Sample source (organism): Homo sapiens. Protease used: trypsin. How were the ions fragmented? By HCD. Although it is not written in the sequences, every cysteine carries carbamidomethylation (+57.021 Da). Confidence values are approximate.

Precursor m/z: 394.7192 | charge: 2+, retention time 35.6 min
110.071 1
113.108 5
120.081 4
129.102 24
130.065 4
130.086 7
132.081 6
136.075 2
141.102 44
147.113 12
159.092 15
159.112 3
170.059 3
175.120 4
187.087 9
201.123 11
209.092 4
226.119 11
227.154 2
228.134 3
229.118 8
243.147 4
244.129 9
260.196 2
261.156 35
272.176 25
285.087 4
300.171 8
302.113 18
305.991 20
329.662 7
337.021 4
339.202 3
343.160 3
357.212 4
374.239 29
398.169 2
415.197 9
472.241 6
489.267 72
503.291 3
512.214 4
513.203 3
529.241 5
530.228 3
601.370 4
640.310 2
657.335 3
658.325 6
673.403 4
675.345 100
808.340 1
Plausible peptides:
1. IWDLNK, 0.50
2. LWDINK, 0.50
The sequence fits with Ile and with Leu.
Measured neutral mass: 787.424 Da
Assignments (best match): 129.10 is y1-H2O, 130.09 is y1-NH3, 147.11 is y1, 159.09 is imm. W, 201.12 is int. DL-CO, 228.13 is int. LN, 229.12 is int. DL, 243.15 is y2-H2O, 244.13 is y2-NH3, 261.16 is y2, 272.18 is a2, 300.17 is b2, 302.11 is int. WD, 329.66 is y5-NH3 2+, 343.16 is int. DLN, 357.21 is y3-NH3, 374.24 is y3, 415.20 is b3, 472.24 is y4-NH3, 489.27 is y4, 529.24 is int. WDLN, 657.34 is y5-H2O, 658.33 is y5-NH3, 675.35 is y5